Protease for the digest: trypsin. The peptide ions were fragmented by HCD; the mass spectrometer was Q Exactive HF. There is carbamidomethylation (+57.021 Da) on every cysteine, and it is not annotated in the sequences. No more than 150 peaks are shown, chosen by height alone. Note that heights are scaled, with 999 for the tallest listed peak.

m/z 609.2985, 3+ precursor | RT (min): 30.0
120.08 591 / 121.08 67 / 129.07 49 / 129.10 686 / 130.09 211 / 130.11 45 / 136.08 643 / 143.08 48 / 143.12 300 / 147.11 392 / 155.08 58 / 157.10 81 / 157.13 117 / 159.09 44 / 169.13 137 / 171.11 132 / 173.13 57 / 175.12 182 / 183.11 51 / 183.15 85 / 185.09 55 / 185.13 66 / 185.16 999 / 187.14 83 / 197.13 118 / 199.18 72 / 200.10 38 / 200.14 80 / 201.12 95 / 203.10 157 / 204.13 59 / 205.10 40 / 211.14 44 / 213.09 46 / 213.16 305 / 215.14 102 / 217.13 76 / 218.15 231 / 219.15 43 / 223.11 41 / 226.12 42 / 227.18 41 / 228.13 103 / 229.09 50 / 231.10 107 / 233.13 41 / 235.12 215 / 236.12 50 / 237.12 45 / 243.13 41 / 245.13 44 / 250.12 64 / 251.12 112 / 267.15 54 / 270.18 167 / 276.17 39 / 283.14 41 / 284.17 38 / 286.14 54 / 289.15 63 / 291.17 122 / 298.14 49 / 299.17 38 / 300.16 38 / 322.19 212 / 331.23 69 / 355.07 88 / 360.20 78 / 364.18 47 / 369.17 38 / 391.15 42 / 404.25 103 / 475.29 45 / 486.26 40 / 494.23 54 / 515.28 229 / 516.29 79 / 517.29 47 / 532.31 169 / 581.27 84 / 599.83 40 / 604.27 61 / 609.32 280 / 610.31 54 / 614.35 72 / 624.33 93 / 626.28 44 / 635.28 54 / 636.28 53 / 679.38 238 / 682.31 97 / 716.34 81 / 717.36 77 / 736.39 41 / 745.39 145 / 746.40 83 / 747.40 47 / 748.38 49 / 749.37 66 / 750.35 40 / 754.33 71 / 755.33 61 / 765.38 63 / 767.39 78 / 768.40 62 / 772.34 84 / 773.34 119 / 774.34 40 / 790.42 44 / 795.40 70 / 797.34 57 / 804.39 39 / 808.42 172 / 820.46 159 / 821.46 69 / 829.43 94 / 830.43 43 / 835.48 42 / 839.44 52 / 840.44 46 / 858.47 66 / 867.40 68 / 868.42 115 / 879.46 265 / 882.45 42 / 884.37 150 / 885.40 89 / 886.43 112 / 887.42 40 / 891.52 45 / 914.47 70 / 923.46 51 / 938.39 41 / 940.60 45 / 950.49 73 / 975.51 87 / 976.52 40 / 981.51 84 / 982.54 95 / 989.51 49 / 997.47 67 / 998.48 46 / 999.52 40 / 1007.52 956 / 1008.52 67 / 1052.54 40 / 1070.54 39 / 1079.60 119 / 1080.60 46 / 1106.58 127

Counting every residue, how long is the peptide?
It contains 16 residues.

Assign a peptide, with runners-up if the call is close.
TELEKDIISDTSGDFR
Confidence: 0.99

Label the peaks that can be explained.
175.12 y1; 322.19 y2; 494.23 y4; 581.27 y5; 682.31 y6; 797.34 y7; 884.37 y8; 997.47 y9; 231.10 b2; 716.34 b6; 829.43 b7; 213.09 b2-18; 203.10 a2; 120.08 Imm-F; 121.08 Imm-F+i; 830.43 b7+i; 998.48 y9+i